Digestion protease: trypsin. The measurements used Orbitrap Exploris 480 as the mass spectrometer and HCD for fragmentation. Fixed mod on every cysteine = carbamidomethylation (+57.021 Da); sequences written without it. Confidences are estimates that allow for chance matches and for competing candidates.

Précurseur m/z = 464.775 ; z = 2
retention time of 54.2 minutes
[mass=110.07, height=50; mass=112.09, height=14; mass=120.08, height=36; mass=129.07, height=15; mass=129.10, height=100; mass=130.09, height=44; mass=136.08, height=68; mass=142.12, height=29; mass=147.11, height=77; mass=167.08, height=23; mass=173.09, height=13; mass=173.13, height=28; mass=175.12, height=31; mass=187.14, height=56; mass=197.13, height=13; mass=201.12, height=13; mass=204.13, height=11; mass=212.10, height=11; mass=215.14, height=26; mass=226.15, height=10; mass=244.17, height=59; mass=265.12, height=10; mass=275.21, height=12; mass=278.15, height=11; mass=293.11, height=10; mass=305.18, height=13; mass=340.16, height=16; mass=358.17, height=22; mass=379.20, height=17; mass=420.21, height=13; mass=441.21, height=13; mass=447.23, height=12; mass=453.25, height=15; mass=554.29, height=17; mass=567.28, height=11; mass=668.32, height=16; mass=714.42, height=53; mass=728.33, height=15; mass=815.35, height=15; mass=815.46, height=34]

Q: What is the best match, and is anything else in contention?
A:
#1 ITGAQTLPK (prob. 99%)

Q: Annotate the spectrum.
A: 129.10: y1-18 | 147.11: y1 | 244.17: y2 | 187.14: a2 | 714.42: y7 | 130.09: y1-17 | 815.46: y8 | 215.14: b2 | 358.17: internal TGAQ | 554.29: b6-18 | 453.25: b5-18 | 197.13: b2-18 | 226.15: y2-18

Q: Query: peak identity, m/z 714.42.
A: The m/z 714.42 peak is y7, meaning the last 7 residues (GAQTLPK), charge 1+.

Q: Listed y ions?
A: y1, y2, y7 and y8.

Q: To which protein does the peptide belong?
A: Volume-regulated anion channel subunit LRRC8D (Lrrc8d, Q8BGR2), residues 229 to 237.